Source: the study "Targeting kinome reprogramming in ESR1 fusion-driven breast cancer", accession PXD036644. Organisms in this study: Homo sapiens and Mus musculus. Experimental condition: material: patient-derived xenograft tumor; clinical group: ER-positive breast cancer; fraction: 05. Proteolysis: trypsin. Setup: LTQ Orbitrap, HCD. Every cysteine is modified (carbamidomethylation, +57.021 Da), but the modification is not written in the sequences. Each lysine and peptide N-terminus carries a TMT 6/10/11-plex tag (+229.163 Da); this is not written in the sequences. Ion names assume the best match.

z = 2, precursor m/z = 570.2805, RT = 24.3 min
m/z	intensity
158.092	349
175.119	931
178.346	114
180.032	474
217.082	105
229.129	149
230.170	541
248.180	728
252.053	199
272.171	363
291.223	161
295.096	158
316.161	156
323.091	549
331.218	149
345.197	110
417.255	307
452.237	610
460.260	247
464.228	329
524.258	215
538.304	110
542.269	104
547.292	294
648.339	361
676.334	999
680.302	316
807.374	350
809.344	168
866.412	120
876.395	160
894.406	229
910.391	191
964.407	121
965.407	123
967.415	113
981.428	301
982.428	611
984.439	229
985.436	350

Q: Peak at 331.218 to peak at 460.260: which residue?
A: Peak-to-peak difference 129.042; matches glutamate (E), residue mass 129.043.

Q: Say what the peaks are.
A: y1 +R at 175.119, y4 +MSA at 464.228, y6 +SE at 680.302, y7 +E at 809.344, b1 +T at 331.218, b2 +E at 460.260, b3 +S at 547.292, b4 +E at 676.334, b5 +M at 807.374, b6 +S at 894.406, y1-NH3 at 158.092, y2-NH3 at 229.129, y3-NH3 at 316.161, b6-H2O at 876.395, a4 at 648.339, a6 at 866.412, intact tag at 230.170

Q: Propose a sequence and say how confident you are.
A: TESEMSAR (99%)

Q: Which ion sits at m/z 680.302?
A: Assignment for m/z 680.302: y6, i.e. the last 6 residues (SEMSAR), charge 1+.

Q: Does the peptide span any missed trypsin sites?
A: Zero missed sites.

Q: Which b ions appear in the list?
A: b1, b2, b3, b4, b5 and b6.